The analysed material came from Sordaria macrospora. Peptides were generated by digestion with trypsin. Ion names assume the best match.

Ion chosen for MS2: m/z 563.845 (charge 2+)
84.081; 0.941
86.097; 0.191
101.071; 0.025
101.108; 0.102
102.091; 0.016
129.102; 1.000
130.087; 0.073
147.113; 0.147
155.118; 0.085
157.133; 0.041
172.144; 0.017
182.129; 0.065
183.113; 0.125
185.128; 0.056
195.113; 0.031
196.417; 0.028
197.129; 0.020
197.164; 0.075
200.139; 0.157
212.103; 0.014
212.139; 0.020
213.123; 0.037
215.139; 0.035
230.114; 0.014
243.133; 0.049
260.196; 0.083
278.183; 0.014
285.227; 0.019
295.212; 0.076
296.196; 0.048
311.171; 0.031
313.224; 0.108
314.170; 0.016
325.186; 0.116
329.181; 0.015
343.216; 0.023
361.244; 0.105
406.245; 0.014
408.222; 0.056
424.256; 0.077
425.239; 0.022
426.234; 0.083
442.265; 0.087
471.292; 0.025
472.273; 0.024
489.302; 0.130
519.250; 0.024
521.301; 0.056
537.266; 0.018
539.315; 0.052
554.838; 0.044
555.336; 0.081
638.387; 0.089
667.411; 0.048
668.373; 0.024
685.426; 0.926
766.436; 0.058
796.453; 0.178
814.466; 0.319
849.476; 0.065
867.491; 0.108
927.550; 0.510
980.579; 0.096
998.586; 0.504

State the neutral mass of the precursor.
(m/z − 1.00728) × 2 = 1125.675 Da.

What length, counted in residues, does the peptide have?
Number of residues: 10.

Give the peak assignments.
84.08  imm K-NH3
86.10  imm L/I
101.07  imm Q
101.11  a1
129.10  y1-H2O
130.09  y1-NH3
147.11  y1
157.13  int(AI-CO)
172.14  a2
182.13  b2-H2O
183.11  b2-NH3
185.13  int(AI)
197.13  int(PV)
200.14  b2
212.10  int(QT-H2O)
215.14  int(TL)
230.11  int(QT)
243.13  int(IE)
260.20  y2
285.23  a3
295.21  b3-H2O
296.20  b3-NH3
311.17  int(VQT-H2O)
313.22  b3
314.17  int(AIE)
325.19  int(PVQ)
329.18  int(VQT)
343.22  y6++
361.24  y3
424.26  b4-H2O
425.24  b4-NH3
426.23  int(PVQT)
442.27  b4
471.29  y4-H2O
472.27  y4-NH3
489.30  y4
521.30  b5-H2O
539.32  b5
554.84  precursor-H2O++
555.34  precursor-NH3++
638.39  b6
667.41  y6-H2O
685.43  y6
766.44  b7
796.45  y7-H2O
814.47  y7
849.48  b8-H2O
867.49  b8
927.55  y8
980.58  b9
998.59  y9

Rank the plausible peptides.
KAIEPVQTLK
ID confidence: 0.99
Other possibilities: -

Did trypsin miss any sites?
Cleavage did not occur after K1; the total is 1.

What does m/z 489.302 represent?
For m/z 489.302, the assignment is y4: the last 4 residues (QTLK), charge 1+.